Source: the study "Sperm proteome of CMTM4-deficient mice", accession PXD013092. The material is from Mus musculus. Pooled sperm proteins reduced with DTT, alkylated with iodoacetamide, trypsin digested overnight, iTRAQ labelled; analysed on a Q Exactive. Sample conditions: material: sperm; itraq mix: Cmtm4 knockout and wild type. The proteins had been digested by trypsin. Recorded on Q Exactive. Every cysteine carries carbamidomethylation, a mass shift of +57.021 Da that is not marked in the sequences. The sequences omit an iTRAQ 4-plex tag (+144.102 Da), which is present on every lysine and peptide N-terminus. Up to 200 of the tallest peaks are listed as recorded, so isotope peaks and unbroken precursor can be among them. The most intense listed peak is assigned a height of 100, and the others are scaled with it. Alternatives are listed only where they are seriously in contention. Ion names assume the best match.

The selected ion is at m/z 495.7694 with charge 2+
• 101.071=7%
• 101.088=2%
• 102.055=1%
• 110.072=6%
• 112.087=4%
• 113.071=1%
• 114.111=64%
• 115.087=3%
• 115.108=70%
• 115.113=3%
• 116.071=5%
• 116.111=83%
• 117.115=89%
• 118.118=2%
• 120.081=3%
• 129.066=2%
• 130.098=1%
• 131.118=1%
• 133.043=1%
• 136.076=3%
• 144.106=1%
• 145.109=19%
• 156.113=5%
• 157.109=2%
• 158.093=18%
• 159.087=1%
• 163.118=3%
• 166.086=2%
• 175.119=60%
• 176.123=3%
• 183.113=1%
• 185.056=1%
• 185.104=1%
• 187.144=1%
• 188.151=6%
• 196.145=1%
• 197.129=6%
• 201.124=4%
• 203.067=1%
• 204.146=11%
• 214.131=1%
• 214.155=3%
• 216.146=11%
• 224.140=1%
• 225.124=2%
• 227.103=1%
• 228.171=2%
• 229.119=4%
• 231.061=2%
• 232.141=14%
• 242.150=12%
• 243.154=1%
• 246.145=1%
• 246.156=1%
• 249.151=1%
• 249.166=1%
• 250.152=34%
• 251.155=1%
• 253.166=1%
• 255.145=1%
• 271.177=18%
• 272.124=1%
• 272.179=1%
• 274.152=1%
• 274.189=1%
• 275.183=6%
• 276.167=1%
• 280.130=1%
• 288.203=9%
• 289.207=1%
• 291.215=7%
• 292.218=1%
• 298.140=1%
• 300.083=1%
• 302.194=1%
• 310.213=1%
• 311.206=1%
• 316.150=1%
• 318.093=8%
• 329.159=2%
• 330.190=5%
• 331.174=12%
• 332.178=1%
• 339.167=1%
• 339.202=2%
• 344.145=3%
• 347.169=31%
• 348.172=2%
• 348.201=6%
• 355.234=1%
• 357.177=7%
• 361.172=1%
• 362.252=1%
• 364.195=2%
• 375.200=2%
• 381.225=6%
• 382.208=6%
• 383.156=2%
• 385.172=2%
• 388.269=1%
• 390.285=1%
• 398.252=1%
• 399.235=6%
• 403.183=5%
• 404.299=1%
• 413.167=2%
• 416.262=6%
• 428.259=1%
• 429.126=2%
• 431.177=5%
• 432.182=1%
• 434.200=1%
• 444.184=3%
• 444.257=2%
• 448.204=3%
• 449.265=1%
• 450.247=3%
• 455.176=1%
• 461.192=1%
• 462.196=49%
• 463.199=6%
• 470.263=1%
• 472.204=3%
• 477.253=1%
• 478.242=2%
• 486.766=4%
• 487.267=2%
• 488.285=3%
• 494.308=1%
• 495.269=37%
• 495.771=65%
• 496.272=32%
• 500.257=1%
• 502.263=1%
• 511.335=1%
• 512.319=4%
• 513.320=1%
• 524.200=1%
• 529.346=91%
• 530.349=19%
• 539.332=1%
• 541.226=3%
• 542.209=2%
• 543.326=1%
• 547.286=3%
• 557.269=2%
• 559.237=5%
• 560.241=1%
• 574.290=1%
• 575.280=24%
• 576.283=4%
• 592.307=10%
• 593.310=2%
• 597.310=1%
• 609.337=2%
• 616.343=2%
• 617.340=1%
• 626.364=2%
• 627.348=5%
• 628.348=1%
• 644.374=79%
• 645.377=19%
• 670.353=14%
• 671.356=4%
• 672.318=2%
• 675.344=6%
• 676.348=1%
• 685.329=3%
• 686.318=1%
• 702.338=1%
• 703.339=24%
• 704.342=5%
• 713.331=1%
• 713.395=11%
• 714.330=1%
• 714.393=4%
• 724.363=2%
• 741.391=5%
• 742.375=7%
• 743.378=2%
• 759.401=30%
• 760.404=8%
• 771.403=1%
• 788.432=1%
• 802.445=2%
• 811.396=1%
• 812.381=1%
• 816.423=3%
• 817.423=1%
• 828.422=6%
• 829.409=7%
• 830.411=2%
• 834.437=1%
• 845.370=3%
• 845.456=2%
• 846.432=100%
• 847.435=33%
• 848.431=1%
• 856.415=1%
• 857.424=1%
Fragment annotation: 112.087 -> R-17 immonium | 114.111 -> reporter | 115.108 -> reporter | 115.113 -> reporter | 116.111 -> reporter | 117.115 -> reporter | 118.118 -> reporter isotope | 145.109 -> intact tag | 157.109 -> y1-18 | 158.093 -> y1-17 | 175.119 -> y1 | 176.123 -> y1 isotope | 246.156 -> b1 | 329.159 -> y3-18 | 347.169 -> y3 | 348.172 -> y3 isotope | 364.195 -> y7-18^2+ | 388.269 -> a3 | 398.252 -> b3-18 | 416.262 -> b3 | 444.184 -> y4-18 | 462.196 -> y4 | 463.199 -> y4 isotope | 486.766 -> precursor-18^2+ | 487.267 -> precursor-18^2+ isotope | 495.771 -> precursor^2+ | 496.272 -> precursor^2+ isotope | 511.335 -> b4-18 | 529.346 -> b4 | 530.349 -> b4 isotope | 557.269 -> y5-18 | 575.280 -> y5 | 576.283 -> y5 isotope | 626.364 -> b5-18 | 644.374 -> b5 | 645.377 -> b5 isotope | 788.432 -> a7 | 816.423 -> b7 | 817.423 -> b7 isotope
Proposed sequence: TAVLDGDR
Confidence: likely
Could also be: nothing close
Neutral mass: 989.524 Da